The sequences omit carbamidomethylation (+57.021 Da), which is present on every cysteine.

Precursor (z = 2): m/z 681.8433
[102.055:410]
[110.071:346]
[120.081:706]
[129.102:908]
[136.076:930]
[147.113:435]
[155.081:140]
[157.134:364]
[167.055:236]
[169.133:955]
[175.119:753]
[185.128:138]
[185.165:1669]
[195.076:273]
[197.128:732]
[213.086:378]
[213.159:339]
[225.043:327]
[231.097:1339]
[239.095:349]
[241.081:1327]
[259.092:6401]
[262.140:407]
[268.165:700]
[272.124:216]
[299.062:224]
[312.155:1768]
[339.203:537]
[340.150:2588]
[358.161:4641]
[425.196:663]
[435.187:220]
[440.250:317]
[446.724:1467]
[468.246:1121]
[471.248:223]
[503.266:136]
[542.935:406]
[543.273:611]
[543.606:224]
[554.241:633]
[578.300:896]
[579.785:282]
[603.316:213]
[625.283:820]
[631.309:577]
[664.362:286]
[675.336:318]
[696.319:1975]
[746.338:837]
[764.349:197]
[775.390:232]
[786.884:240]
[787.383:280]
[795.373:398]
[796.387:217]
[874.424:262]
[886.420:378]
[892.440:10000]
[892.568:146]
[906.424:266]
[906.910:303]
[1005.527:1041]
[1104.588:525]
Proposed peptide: EEVIPVAAEYDK
Estimated confidence: very strong
Other contenders: none found
Modified residues: none; Calculated mass: 1361.6715 Da; Share of listed intensity explained: 76%; Backbone bonds with an ion: 8 of 11; Measured neutral mass: 1361.672 Da; Order not shown by the fragments: P5-V6, E9-Y10
What each peak is: [(102.055, "a1"), (129.102, "y1-18"), (136.076, "Y immonium"), (147.113, "y1"), (169.133, "internal PV-28"), (185.165, "internal VI-28"), (197.128, "internal PV"), (213.159, "internal VI"), (231.097, "a2"), (241.081, "b2-18"), (259.092, "b2"), (262.140, "y2"), (268.165, "internal PVA"), (272.124, "internal AAE"), (339.203, "internal PVAA"), (340.150, "b3-18"), (358.161, "b3"), (435.187, "internal AAEY"), (446.724, "y8^2"), (468.246, "internal PVAAE"), (471.248, "b4"), (503.266, "y9^2"), (554.241, "y4"), (625.283, "y5"), (631.309, "internal PVAAEY"), (696.319, "y6"), (874.424, "y8-18"), (892.440, "y8"), (1005.527, "y9"), (1104.588, "y10")]

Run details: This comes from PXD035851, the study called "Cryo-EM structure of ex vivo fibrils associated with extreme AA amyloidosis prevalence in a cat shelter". The sample was obtained from Felis catus. The sample: strain: domestic short hair; material: kidney; health: AA amyloidosis with renal failure; setting: animal shelter. Protein digestion was performed with trypsin. Precursors were fragmented using HCD; instrument: Q Exactive.